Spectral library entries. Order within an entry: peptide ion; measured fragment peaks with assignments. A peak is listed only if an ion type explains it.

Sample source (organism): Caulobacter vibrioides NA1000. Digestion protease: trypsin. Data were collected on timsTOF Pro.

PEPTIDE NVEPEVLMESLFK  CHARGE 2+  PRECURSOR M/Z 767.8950
1. 343.1591 <14> <b3>
2. 348.1202 <4> <internal MES>
3. 494.2952 <5> <y4>
4. 569.2536 <4> <b5>
5. 587.8201 <4> <y10-H2O 2+>
6. 623.3399 <10> <y5>
7. 652.3331 <4> <y11-H2O 2+>
8. 754.3837 <29> <y6>
9. 758.8958 <5> <parent-H2O 2+>
10. 867.4571 <12> <y7>
11. 1192.6276 <100> <y10>
12. 1321.6700 <40> <y11>
Est. probability: 0.99

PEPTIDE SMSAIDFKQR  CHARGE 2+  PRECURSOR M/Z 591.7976
1. 288.1002 <12> <b3-H2O>
2. 303.1801 <5> <y2>
3. 306.1115 <8> <b3>
4. 359.1411 <7> <b4-H2O>
5. 377.1460 <8> <b4>
6. 439.2501 <4> <y7 2+>
7. 473.7550 <6> <y8-H2O 2+>
8. 474.2535 <6> <y8-NH3 2+>
9. 548.2838 <17> <y9 2+>
10. 578.3385 <38> <y4>
11. 693.3682 <54> <y5>
12. 806.4523 <32> <y6>
13. 877.4843 <29> <y7>
14. 946.5085 <7> <y8-H2O>
15. 964.5229 <100> <y8>
16. 1182.5939 <64> <parent>
Est. probability: 0.99

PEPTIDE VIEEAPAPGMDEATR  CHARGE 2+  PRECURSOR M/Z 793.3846
1. 330.1310 <3> <internal EEA>
2. 342.2010 <4> <b3>
3. 443.2143 <4> <internal IEEA>
4. 471.2445 <16> <b4>
5. 476.2465 <4> <y4>
6. 514.2897 <7> <a5>
7. 524.2723 <5> <b5-H2O>
8. 542.2803 <42> <b5>
9. 591.2741 <4> <y5>
10. 639.3276 <4> <b6>
11. 876.3857 <34> <y8>
12. 947.4173 <6> <y9>
13. 1044.4773 <100> <y10>
14. 1115.5203 <7> <y11>
15. 1486.6823 <5> <y14>
Est. probability: 0.99